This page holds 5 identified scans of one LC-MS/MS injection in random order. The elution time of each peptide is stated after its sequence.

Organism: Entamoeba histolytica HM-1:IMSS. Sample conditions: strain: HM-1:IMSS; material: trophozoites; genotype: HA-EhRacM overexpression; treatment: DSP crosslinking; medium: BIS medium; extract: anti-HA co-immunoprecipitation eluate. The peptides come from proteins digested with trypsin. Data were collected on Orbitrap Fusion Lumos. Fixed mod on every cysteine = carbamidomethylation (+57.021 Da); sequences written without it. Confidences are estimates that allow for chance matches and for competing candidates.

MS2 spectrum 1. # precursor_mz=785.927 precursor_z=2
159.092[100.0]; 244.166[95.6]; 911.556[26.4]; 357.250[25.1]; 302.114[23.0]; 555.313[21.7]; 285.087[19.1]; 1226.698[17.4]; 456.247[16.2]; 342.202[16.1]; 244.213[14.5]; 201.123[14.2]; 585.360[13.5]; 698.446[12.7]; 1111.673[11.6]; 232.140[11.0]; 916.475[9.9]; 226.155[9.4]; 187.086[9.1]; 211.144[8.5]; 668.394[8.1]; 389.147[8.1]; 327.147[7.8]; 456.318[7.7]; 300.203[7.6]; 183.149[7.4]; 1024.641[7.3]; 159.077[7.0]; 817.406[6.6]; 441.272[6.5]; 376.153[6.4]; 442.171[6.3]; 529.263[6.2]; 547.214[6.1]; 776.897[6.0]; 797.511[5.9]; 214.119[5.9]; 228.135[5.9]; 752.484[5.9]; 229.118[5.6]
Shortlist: {"GTWDSINVIEVIPK": 0.99}
Peak identities: 244.166 y2; 357.250 y3; 456.318 y4; 585.360 y5; 698.446 y6; 797.511 y7; 911.556 y8; 1024.641 y9; 1111.673 y10; 1226.698 y11; 159.077 b2; 547.214 b5; 226.155 y2-H2O; 327.147 b3-H2O; 442.171 b4-H2O; 183.149 internal IP-CO; 201.123 internal SI; 211.144 internal IP; 214.119 internal NV; 228.135 internal IN; 229.118 internal EV; 302.114 internal WD; 342.202 internal VIE; 389.147 internal WDS; 441.272 internal VIEV; 456.247 internal NVIE; 159.092 imm W
Retention time: 80.6 min

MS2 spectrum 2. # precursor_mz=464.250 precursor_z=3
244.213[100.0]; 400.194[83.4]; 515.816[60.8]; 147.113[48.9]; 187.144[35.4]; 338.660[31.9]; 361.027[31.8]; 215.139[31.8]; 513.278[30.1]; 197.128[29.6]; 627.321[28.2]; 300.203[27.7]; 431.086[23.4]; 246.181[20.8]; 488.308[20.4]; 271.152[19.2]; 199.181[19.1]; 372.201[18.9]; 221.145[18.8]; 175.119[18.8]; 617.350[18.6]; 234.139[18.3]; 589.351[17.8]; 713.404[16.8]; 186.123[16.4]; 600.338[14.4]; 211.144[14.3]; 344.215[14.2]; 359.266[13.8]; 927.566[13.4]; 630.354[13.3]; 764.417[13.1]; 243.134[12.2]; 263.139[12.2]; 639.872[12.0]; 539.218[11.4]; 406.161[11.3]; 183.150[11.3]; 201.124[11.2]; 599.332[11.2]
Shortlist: {"RNELNFEELVK": 0.99}
Peak identities: 147.113 y1; 246.181 y2; 359.266 y3; 488.308 y4; 617.350 y5; 764.417 y6; 271.152 b2; 400.194 b3; 513.278 b4; 627.321 b5; 372.201 a3; 406.161 internal FEE
Retention time: 62.4 min

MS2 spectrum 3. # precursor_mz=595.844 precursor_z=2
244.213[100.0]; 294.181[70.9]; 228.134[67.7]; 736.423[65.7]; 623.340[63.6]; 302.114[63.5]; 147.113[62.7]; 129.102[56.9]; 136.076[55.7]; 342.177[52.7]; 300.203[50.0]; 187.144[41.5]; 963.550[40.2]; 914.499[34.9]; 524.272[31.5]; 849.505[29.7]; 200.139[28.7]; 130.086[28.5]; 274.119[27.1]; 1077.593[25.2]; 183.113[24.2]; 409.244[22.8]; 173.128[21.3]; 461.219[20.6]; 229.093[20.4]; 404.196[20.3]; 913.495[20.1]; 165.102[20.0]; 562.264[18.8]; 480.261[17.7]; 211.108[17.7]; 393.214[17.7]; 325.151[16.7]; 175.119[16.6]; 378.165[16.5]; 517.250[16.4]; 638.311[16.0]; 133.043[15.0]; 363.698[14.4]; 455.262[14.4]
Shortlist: {"INNLIVDYVK": 0.99}
Peak identities: 147.113 y1; 409.244 y3; 524.272 y4; 623.340 y5; 736.423 y6; 849.505 y7; 963.550 y8; 1077.593 y9; 228.134 b2; 342.177 b3; 455.262 b4; 129.102 y1-H2O; 130.086 y1-NH3; 211.108 b2-NH3; 325.151 b3-NH3; 200.139 a2; 229.093 internal NN; 378.165 internal VDY; 136.076 imm Y
Retention time: 66.0 min

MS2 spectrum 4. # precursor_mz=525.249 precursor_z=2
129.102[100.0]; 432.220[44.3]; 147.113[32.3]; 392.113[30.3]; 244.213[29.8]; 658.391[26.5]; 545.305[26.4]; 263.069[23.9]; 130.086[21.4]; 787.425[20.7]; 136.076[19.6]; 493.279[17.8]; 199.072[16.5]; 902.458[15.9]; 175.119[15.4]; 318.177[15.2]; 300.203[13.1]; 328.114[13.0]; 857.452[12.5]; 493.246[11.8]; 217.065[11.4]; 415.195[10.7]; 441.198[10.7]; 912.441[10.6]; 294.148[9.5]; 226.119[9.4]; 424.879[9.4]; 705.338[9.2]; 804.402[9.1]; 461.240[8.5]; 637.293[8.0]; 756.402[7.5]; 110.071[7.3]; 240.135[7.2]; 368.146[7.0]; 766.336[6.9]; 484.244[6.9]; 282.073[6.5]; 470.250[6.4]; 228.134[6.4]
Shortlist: {"M[Oxidation]DELINGNK": 0.99}
Peak identities: 147.113 y1; 318.177 y3; 432.220 y4; 545.305 y5; 658.391 y6; 787.425 y7; 902.458 y8; 263.069 b2; 392.113 b3; 129.102 y1-H2O; 130.086 y1-NH3; 415.195 y4-NH3; 199.072 b2-CH4SO; 328.114 b3-CH4SO; 441.198 b4-CH4SO
Retention time: 30.6 min

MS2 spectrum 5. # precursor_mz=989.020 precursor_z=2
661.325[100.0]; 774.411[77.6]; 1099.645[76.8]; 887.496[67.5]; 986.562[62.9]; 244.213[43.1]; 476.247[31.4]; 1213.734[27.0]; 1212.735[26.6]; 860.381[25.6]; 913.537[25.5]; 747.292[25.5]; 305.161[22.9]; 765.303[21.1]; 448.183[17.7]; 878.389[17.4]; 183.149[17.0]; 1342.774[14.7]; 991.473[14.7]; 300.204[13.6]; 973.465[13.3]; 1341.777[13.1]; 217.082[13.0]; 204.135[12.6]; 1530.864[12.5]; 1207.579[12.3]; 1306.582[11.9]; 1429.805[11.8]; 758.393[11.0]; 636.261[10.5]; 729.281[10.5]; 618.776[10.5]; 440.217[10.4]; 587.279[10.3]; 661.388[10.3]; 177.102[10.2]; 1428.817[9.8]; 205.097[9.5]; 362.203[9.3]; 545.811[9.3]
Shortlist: {"AGGFDTSEIIVLLGQNGTGK": 0.99}
Peak identities: 204.135 y2; 362.203 y4; 476.247 y5; 661.325 y7; 774.411 y8; 887.496 y9; 986.562 y10; 1099.645 y11; 1212.735 y12; 1341.777 y13; 1428.817 y14; 448.183 b5; 636.261 b7; 765.303 b8; 878.389 b9; 991.473 b10; 587.279 y6-NH3; 747.292 b8-H2O; 860.381 b9-H2O; 973.465 b10-H2O; 177.102 internal GF-CO; 205.097 internal GF; 217.082 internal DT; 1213.734 y12 isotope; 1342.774 y13 isotope
Retention time: 83.9 min